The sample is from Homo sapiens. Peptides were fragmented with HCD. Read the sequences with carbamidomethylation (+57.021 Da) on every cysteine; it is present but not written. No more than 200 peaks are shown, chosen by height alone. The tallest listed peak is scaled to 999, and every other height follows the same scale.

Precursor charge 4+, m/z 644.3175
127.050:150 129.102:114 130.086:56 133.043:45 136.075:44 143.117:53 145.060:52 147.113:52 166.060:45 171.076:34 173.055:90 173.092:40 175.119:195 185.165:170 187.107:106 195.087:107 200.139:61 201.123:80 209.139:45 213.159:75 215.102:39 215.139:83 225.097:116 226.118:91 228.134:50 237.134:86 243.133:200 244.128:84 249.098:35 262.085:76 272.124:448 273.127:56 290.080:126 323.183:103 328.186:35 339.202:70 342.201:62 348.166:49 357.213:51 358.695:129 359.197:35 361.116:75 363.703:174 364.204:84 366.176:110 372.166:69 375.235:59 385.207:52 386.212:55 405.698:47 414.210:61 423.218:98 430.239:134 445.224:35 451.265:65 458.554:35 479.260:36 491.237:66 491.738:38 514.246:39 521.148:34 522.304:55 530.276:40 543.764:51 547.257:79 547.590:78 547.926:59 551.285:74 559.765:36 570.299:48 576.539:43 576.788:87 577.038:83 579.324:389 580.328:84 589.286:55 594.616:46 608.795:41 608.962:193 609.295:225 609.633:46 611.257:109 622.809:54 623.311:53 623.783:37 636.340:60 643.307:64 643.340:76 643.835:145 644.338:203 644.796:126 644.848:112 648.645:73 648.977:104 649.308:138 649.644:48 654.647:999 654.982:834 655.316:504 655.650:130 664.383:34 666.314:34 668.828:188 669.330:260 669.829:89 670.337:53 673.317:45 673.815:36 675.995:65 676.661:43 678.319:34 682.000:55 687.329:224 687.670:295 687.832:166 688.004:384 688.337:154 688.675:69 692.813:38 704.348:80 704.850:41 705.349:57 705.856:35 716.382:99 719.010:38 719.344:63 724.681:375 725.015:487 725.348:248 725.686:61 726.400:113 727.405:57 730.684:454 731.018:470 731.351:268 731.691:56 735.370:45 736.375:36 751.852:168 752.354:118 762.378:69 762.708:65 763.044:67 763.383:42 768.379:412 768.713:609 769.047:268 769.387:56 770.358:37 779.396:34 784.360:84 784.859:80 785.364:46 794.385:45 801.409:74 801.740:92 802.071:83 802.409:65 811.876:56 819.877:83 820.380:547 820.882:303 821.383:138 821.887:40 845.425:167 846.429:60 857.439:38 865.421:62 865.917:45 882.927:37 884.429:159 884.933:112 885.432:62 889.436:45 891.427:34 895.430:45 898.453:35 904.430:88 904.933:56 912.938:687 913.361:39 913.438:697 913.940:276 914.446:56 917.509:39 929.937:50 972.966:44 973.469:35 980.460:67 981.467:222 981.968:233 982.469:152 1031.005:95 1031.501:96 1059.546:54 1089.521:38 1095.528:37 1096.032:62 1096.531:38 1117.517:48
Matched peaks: 175.119 = y1+ +R, 375.235 = y3+ +IS, 522.304 = y4+ +F, 579.324 = y5+ +G, 716.382 = y6+ +H, 358.695 = y6++, 845.425 = y7+ +E, 423.218 = y7++, 622.809 = y10++ +RQD, 687.329 = y11++ +E, 458.554 = y11+++, 751.852 = y12++ +E, 820.380 = y13++ +H, 547.257 = y13+++, 884.429 = y14++ +K, 912.938 = y15++ +G, 608.962 = y15+++, 981.467 = y16++ +H, 654.647 = y16+++, 1031.005 = y17++ +V, 1095.528 = y18++ +E, 730.684 = y18+++, 768.379 = y19+++ +I, 576.539 = y19++++, 801.409 = y20+++ +V, 173.055 = b2+ +GD, 272.124 = b3+ +V, 385.207 = b4+ +I, 514.246 = b5+ +E, 865.421 = b15++, 929.937 = b16++ +E, 414.210 = y7-H2O++, 678.319 = y11-H2O++, 904.430 = y15-NH3++, 145.060 = a2+, 244.128 = a3+, 357.213 = a4+, 185.165 = VI-CO internal, 187.107 = DV-CO internal, 195.087 = HG internal, 201.123 = IS internal, 209.139 = VH-CO internal, 213.159 = VI internal, 215.102 = DV internal, 215.139 = IE-CO internal, 237.134 = VH internal, 243.133 = IE internal, 323.183 = HGK internal, 328.186 = DVI internal, 342.201 = VIE internal, 348.166 = EVH-H2O internal, 366.176 = EVH internal, 479.260 = IEVH internal, 273.127 = b3+ M+1, 359.197 = y6++ M+1, 547.590 = y13+++ M+1, 547.926 = y13+++ M+2, 576.788 = y19++++ M+1, 577.038 = y19++++ M+2, 580.328 = y5+ M+1, 609.295 = y15+++ M+1, 609.633 = y15+++ M+2, 623.311 = y10++ M+1, 654.982 = y16+++ M+1, 655.316 = y16+++ M+2, 655.650 = y16+++ M+3, 687.832 = y11++ M+1, 688.337 = y11++ M+2, 731.018 = y18+++ M+1, 731.351 = y18+++ M+2, 731.691 = y18+++ M+3, 752.354 = y12++ M+1, 768.713 = y19+++ M+1, 769.047 = y19+++ M+2, 769.387 = y19+++ M+3, 801.740 = y20+++ M+1, 802.071 = y20+++ M+2, 802.409 = y20+++ M+3, 820.882 = y13++ M+1, 821.383 = y13++ M+2, 821.887 = y13++ M+3, 846.429 = y7+ M+1, 865.917 = b15++ M+1, 884.933 = y14++ M+1, 885.432 = y14++ M+2, 904.933 = y15-NH3++ M+1, 913.438 = y15++ M+1, 913.940 = y15++ M+2, 914.446 = y15++ M+3, 981.968 = y16++ M+1, 982.469 = y16++ M+2, 1031.501 = y17++ M+1, 1096.032 = y18++ M+1, 1096.531 = y18++ M+2
Proposed peptide: GDVIEVHGKHEERQDEHGFISR
Estimated confidence: confident, 99%
PTMs: none
Chemical formula: C109H168N36O37
Precursor mass error: +1.5 ppm
Share of listed intensity explained: 64%
Cleavages seen: 17 of 21
Neutral mass: 2573.241 Da
Residues the ladder does not order: G1-D2, R13-D15, I20-S21
Another precursor seems to contribute: CEACAPGHFGDPSRPGGR (3+), giving 290.080 = b2+, 361.116 = b3+, 386.212 = y4+, 521.148 = b4+, 726.400 = y7+, 898.453 = y9+